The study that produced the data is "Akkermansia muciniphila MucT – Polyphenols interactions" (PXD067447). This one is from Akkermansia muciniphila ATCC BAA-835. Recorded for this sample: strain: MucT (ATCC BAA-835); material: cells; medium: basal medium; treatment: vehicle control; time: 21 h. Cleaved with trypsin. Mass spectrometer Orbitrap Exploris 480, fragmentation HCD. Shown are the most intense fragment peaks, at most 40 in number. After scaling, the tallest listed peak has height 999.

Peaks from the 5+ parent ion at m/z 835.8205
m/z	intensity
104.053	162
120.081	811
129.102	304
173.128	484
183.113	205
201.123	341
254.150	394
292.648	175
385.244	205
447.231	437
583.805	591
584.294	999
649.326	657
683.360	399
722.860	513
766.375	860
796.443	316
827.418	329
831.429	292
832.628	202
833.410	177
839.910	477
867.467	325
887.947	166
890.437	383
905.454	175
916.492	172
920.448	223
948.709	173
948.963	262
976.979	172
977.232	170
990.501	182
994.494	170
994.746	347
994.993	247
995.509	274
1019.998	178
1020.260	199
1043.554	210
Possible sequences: {"VTALIDQFNKMKEEGKVMDAFTFSFMGNQALVHGSQR": "highly likely, 90%"}
Elemental formula: C184H288N50O55S3 | Precursor mass error: +5.3 ppm | Matched intensity: 63% | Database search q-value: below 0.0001 | Protein: Tetratricopeptide TPR_2 repeat protein (Amuc_0544, B2UP12) | Residues: 321-357 | Organism: Akkermansia muciniphila
Marked peaks: immonium M = 104.053 | immonium F = 120.081 | a2 = 173.128 | b2-H2O = 183.113 | b2 = 201.123 | b3-H2O = 254.150 | y5 2+ = 292.648 | b4 = 385.244 | y4 = 447.231 | y11 2+ = 583.805 | y5 = 584.294 | y12 2+ = 649.326 | y6 = 683.360 | y13 2+ = 722.860 | y14 2+ = 766.375 | y7 = 796.443 | y15 2+ = 839.910 | y16 2+ = 890.437